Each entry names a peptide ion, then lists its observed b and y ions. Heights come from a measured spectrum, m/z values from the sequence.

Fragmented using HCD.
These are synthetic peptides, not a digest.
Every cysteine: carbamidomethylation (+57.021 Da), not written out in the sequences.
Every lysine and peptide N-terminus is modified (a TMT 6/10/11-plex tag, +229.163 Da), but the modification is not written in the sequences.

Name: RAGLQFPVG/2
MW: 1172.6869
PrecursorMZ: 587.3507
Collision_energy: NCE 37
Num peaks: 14
175.108 110 y2
272.160 719 y3
314.211 70 b4²⁺
378.240 999 b5²⁺
386.271 80 b1
419.229 120 y4
451.774 689 b6²⁺
457.308 20 b2
500.301 799 b7²⁺
514.330 40 b3
549.835 170 b8²⁺
627.414 180 b4
755.473 689 b5
902.541 470 b6

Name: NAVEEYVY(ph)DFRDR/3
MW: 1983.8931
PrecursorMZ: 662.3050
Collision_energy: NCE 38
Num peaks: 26
175.119 629 y1
223.627 30 y3²⁺
290.146 170 y2
297.161 989 y4²⁺
344.213 200 b1
354.675 210 y5²⁺
415.250 470 b2
476.190 190 y6²⁺
514.319 599 b3
525.724 180 y7²⁺
593.315 110 y4
607.255 200 y8²⁺
643.361 619 b4
671.777 60 y9²⁺
708.342 70 y5
736.298 80 y10²⁺
772.404 999 b5
821.351 60 y12²⁺
848.385 40 b11²⁺
905.898 230 b12²⁺
935.467 310 b6
951.372 220 y6
1034.536 50 b7
1050.440 100 y7
1213.504 30 y8
1392.592 90 b9

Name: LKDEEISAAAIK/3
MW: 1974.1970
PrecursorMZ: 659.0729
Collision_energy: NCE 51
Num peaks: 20
343.254 310 b1
350.760 50 b2²⁺
376.276 789 y1
408.273 999 b3²⁺
472.794 470 b4²⁺
489.360 280 y2
537.316 689 b5²⁺
560.397 200 y3
593.858 140 b6²⁺
631.434 120 y4
637.374 170 b7²⁺
672.892 30 b8²⁺
700.512 50 b2
702.471 40 y5
815.539 210 b3
902.587 10 y7
944.582 80 b4
1073.624 130 b5
1186.708 30 b6
1273.740 20 b7

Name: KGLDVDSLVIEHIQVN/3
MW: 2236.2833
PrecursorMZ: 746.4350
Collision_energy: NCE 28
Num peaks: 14
133.061 143 y1
360.188 321 y3
436.784 571 b4²⁺
473.272 71 y4
543.832 464 b6²⁺
587.348 107 b7²⁺
610.331 107 y5
643.890 178 b8²⁺
693.424 820 b9²⁺
749.966 357 b10²⁺
814.487 999 b11²⁺
883.017 607 b12²⁺
939.559 535 b13²⁺
1151.642 107 y10

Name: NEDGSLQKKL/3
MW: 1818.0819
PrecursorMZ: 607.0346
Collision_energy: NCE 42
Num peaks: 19
344.213 440 b1
423.812 60 y3²⁺
473.256 310 b2
487.842 120 y4²⁺
489.360 400 y2
544.384 110 y5²⁺
587.900 50 y6²⁺
588.283 999 b3
616.411 749 y7²⁺
645.304 140 b4
665.872 140 b8²⁺
673.924 130 y8²⁺
732.336 300 b5
738.445 110 y9²⁺
845.420 150 b6
846.618 80 y3
973.479 150 b7
974.676 40 y4
1231.814 30 y7

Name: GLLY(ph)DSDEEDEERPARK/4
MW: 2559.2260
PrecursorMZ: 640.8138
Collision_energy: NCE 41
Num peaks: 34
266.692 20 y2²⁺
286.194 120 y5³⁺
287.192 240 b1
302.211 10 y3²⁺
329.208 160 y6³⁺
350.737 260 y4²⁺
372.223 270 y7³⁺
376.276 290 y1
400.276 709 b2
410.565 120 y8³⁺
428.788 100 y5²⁺
453.579 100 y9³⁺
493.309 120 y6²⁺
496.593 260 y10³⁺
513.360 999 b3
534.936 30 y11³⁺
557.830 230 y7²⁺
563.946 180 y12³⁺
602.289 40 y13³⁺
615.344 110 y8²⁺
679.865 90 y9²⁺
700.467 60 y4
720.993 20 y15³⁺
728.993 20 b16³⁺
744.386 110 y10²⁺
756.389 170 b4
801.900 70 y11²⁺
845.416 100 y12²⁺
871.416 260 b5
902.929 60 y13²⁺
958.448 30 b6
1024.444 20 y14²⁺
1073.475 130 b7
1202.518 20 b8